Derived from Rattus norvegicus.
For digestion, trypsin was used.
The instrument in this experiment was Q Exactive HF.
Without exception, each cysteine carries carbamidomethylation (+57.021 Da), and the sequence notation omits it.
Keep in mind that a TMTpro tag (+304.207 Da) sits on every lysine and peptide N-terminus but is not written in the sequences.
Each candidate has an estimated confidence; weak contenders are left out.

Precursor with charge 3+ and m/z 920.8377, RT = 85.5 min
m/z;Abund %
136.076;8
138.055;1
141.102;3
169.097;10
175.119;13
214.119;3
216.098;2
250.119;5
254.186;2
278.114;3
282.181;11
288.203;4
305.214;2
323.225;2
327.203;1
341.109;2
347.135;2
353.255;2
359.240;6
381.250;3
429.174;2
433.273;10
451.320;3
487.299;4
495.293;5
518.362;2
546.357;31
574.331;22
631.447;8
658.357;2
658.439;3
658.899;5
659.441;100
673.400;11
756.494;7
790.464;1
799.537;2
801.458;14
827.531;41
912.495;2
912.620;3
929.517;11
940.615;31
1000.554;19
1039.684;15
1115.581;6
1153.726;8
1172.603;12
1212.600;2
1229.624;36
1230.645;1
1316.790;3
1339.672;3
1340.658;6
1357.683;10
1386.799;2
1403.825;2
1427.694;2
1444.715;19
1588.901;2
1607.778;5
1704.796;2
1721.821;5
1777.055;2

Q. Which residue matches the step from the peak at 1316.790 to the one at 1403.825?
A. Observed difference: 87.035. Matching residue: serine (S). Residue mass: 87.032.

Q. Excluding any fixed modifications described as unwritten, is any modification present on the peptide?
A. No modification to report.

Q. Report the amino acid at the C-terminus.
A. It is arginine (R).

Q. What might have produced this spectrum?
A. QLIPALVNYSQGGDAQQVSQAIR (confidence 99%)

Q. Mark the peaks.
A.
659.441: b3
827.531: b5
1229.624: y12
546.357: b2
940.615: b6
574.331: y5
1000.554: y9
1444.715: y14
1039.684: b7
801.458: y7
175.119: y1
1172.603: y11
282.181: internal IPA
929.517: y8
673.400: y6
433.273: b1
1357.683: y13
169.097: internal PA
136.076: imm(Y)
631.447: a3
1153.726: b8
756.494: b4
1340.658: y13-NH3
359.240: y3
1115.581: y10
1721.821: y16
495.293: internal PALVN
1607.778: y15
250.119: internal NY-CO
288.203: y2
487.299: y4
278.114: internal NY
1339.672: y13-H2O
141.102: internal PA-CO
381.250: internal PALV
912.620: a6
1316.790: b9
214.119: internal VN
216.098: internal SQ
1212.600: y12-NH3
658.357: internal PALVNY
518.362: a2
912.495: y8-NH3
1427.694: y14-NH3
799.537: a5
1588.901: b12
1386.799: b10-NH3
1704.796: y16-NH3
1403.825: b10
305.214: cleaved tag
327.203: internal LVN

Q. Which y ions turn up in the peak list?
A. y1, y2, y3, y4, y5, y6, y7, y8, y9, y10, y11, y12, y13, y14, y15 and y16.

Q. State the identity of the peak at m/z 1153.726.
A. m/z 1153.726: b8, the first 8 residues (QLIPALVN), charge 1+.

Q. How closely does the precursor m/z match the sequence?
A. From the calculated m/z, 920.8370, an error of +0.8 ppm follows.